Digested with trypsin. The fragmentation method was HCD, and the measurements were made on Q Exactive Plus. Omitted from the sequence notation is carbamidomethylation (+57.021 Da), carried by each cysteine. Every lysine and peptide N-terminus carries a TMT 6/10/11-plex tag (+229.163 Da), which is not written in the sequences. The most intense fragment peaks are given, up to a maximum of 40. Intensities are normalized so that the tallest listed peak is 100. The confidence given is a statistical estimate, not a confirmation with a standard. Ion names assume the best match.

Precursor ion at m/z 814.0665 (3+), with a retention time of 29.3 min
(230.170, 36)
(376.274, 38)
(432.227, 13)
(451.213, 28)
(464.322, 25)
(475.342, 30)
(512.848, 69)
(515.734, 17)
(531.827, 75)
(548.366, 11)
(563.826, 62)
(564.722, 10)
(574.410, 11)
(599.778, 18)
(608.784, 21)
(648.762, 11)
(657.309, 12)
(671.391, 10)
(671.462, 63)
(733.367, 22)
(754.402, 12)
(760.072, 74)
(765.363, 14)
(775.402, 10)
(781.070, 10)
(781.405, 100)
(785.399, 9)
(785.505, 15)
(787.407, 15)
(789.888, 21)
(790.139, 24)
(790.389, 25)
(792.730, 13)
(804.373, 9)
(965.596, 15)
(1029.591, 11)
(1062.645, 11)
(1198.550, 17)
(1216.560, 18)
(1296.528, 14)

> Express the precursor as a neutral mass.
Using (m/z − 1.00728) × 3, the mass is 2439.178 Da.

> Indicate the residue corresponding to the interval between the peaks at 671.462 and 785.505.
A residue mass of 114.043, that of asparagine (N), matches the observed gap of 114.043.

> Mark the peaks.
781.405 p-H3PO4+++ | 531.827 y8-CH4SO++ | 671.462 y4 | 563.826 y8++ | 376.274 y1 | 230.170 intact tag | 475.342 y2 | 451.213 b6-H3PO4++ | 608.784 b9-H3PO4++ | 1216.560 b9-H3PO4 | 515.734 b7-H3PO4++ | 965.596 y7-CH4SO | 785.505 y5 | 1296.528 b9-H2O | 432.227 b2 | 792.730 p-CH4SO+++ | 657.309 b10-H3PO4++ | 1062.645 y8-CH4SO | 574.410 y3 | 1029.591 y7 | 648.762 b9-H2O++ | 564.722 b7++

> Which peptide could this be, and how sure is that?
SDS(ph)REDEVSPPM(ox)NPVVK - fairly high